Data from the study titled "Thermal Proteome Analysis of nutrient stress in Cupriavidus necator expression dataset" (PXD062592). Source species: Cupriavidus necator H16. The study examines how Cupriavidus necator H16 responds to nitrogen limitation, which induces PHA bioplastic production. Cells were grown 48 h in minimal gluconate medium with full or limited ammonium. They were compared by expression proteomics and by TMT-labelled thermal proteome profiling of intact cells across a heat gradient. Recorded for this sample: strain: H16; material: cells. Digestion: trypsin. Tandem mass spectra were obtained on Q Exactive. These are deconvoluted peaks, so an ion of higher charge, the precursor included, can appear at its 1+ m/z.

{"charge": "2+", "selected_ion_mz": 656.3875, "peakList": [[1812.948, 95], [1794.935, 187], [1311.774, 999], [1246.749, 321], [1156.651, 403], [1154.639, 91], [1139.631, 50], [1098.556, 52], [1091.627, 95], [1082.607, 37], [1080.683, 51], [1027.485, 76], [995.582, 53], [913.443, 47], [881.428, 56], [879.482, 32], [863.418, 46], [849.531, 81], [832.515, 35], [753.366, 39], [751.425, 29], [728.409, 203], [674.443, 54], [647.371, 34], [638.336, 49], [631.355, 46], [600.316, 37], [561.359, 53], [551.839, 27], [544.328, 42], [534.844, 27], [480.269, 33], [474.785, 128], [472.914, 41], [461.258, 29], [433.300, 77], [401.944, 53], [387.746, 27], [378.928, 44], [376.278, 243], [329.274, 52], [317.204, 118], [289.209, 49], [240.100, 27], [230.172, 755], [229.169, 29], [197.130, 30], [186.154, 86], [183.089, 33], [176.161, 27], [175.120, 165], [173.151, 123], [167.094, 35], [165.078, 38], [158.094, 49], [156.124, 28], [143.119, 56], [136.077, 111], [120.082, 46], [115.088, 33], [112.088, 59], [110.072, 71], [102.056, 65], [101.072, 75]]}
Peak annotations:
y1: 376.278
y2: 433.300
y3: 561.359
y4: 674.443
y6: 832.515
y7: 995.582
b1: 317.204
b2: 480.269
b4: 638.336
b5: 751.425
b6: 879.482
y3-NH3: 544.328
a1: 289.209
prec: 1311.774
Imm-Q: 101.072
Imm-Y: 136.077
cleaved tag: 230.172
Candidate sequences:
  [TMT6plex]-SYGTLQGK[TMT6plex] [very high, 99%]
Chemical formula: C53[13C]8H100N12[15N]2O17 | Mass error: +0.3 ppm | Share of listed intensity explained: 45% | Backbone bonds with an ion: 6 of 7 | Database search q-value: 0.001 | Source protein: Histidine phosphatase family protein (pgam2, Q0KEC8) | Position in protein: 95-102 | Measured neutral mass: 1310.760 Da